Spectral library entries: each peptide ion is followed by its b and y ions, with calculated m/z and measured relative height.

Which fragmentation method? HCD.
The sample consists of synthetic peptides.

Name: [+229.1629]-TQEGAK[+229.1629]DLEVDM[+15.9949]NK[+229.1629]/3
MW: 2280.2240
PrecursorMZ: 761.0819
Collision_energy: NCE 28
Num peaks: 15
331.218 13 b1
376.276 7 y1
490.319 7 y2
537.321 13 b6^2
588.319 13 b3
594.835 100 b7^2
637.354 27 y3
651.377 20 b8^2
715.898 60 b9^2
752.381 13 y4
765.432 27 b10^2
822.946 73 b11^2
847.463 7 y11^2
851.449 7 y5
1093.576 7 y7

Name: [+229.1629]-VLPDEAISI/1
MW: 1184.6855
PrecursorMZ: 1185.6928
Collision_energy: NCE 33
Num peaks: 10
329.239 73 b1
442.323 100 b2
539.375 2 b3
654.402 39 b4
744.377 8 y7
783.445 33 b5
854.482 44 b6
857.461 5 y8
967.566 25 b7
1054.598 9 b8

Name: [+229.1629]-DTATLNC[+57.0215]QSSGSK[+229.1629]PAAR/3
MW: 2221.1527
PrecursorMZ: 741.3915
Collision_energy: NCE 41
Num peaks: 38
175.119 53 y1
246.156 7 y2
317.193 4 y3
345.197 49 b1
386.256 5 y5^2
414.246 57 y4
429.772 3 y6^2
446.245 33 b2
458.282 5 y7^2
501.798 8 y8^2
517.282 60 b3
545.314 11 y9^2
609.344 5 y10^2
618.330 100 b4
689.359 8 y11^2
731.414 46 b5
746.380 7 y12^2
771.504 6 y5
802.922 6 y13^2
845.457 44 b6
853.446 7 y14^2
858.536 4 y6
888.965 5 y15^2
904.964 5 b13^2
915.557 18 y7
939.489 7 y16^2
989.009 2 b15^2
1002.589 20 y8
1005.487 9 b7
1024.528 14 b16^2
1089.621 33 y9
1133.546 4 b8
1217.680 15 y10
1220.578 5 b9
1377.711 11 y11
1451.663 3 b12
1491.754 9 y12
1604.838 4 y13

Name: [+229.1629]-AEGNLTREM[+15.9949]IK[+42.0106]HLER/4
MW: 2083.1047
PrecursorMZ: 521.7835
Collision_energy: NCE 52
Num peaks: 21
175.119 100 y1
277.656 17 y4^2
301.207 39 b1
304.162 32 y2
362.709 3 y5^2
417.246 58 y3
419.251 2 y6^2
430.250 35 b2
486.277 21 b7^2
487.271 26 b3
495.273 2 y11^3
533.287 1 y12^3
550.799 15 b8^2
552.295 2 y13^3
554.305 34 y4
601.314 34 b4
714.398 10 b5
724.410 8 y5
815.446 6 b6
837.494 2 y6
1113.572 1 y8

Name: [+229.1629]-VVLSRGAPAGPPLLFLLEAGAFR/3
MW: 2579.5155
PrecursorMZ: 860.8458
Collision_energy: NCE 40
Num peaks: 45
175.119 50 y1
322.187 7 y2
329.239 34 b1
392.766 8 b5^2
393.224 3 y3
421.276 14 b6^2
428.307 27 b2
450.246 13 y4
456.795 11 b7^2
505.321 11 b8^2
521.283 68 y5
540.840 11 b9^2
541.391 19 b3
569.351 71 b10^2
617.877 56 b11^2
625.369 5 y11^2
628.423 10 b4
650.326 26 y6
666.404 34 b12^2
722.422 22 y13^2
722.945 100 b13^2
763.410 44 y7
779.488 90 b14^2
784.524 3 b5
853.022 70 b15^2
876.494 40 y8
909.564 33 b16^2
912.583 9 b7
966.106 7 b17^2
1020.573 5 y20^2
1023.562 72 y9
1030.627 11 b18^2
1077.115 6 y21^2
1080.673 5 b9
1126.649 20 y22^2
1136.646 45 y10
1137.694 54 b10
1203.709 7 b22^2
1249.730 20 y11
1346.783 54 y12
1443.836 20 y13
1500.857 14 y14
1571.894 6 y15
1668.947 14 y16
1797.006 7 y18

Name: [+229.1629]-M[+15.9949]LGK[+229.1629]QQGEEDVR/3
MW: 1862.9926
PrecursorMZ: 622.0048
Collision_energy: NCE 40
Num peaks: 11
175.119 20 y1
274.187 100 y2
377.206 2 b1
389.214 2 y3
518.257 2 y4
687.862 4 y10^2
704.321 3 y6
744.404 3 y11^2
795.914 2 b10^2
832.380 1 y7
960.438 1 y8

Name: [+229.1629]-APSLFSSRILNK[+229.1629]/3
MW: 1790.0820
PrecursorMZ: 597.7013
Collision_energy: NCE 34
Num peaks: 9
301.207 5 b1
376.276 1 y1
490.319 2 y2
538.309 2 b8^2
598.376 100 b4
603.403 2 y3
716.487 1 y4
745.445 1 b5
745.948 8 y11^2

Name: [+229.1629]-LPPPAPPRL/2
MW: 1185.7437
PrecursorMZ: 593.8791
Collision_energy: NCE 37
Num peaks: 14
241.658 1 y4^2
325.703 7 y6^2
343.254 88 b1
374.229 29 y7^2
385.256 1 y3
422.756 19 y8^2
440.307 7 b2
482.309 9 y4
528.332 3 b8^2
553.346 2 y5
650.398 21 y6
705.450 9 b5
747.451 18 y7
844.504 100 y8

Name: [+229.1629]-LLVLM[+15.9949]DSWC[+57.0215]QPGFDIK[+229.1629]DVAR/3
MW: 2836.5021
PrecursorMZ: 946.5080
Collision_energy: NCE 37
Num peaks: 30
175.119 40 y1
246.156 12 y2
343.254 83 b1
345.224 89 y3
409.258 3 y5^2
456.338 91 b2
460.251 12 y4
465.800 65 y6^2
523.314 4 y7^2
555.407 100 b3
596.848 4 y8^2
625.359 3 y9^2
668.491 61 b4
673.885 65 y10^2
737.914 7 y11^2
815.526 7 b5
817.509 7 y5
817.930 10 y12^2
910.969 7 y13^2
930.593 34 y6
954.485 13 y14^2
1011.999 2 y15^2
1017.585 15 b7
1189.636 3 b16^2
1192.689 6 y8
1203.665 2 b8
1248.135 2 y19^2
1249.710 8 y9
1346.763 43 y10
1634.852 3 y12

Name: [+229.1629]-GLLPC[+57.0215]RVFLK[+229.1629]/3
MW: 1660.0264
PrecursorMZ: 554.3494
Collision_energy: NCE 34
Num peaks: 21
287.192 10 b1
318.718 2 y3^2
376.276 51 y1
400.276 38 b2
446.303 6 y5^2
463.776 34 b6^2
489.360 41 y2
513.360 100 b3
526.318 1 y6^2
574.844 22 y7^2
586.844 9 b8^2
610.413 1 b4
631.386 11 y8^2
636.428 54 y3
643.386 9 b9^2
687.928 7 y9^2
735.497 31 y4
770.443 7 b5
1148.681 5 y7
1172.681 1 b8
1285.765 1 b9

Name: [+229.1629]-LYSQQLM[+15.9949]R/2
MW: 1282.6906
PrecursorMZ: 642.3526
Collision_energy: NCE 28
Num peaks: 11
175.119 72 y1
343.254 67 b1
435.238 3 y3
506.318 44 b2
593.350 34 b3
721.408 57 b4
778.388 7 y6
849.467 100 b5
941.451 16 y7
962.551 46 b6
1109.586 5 b7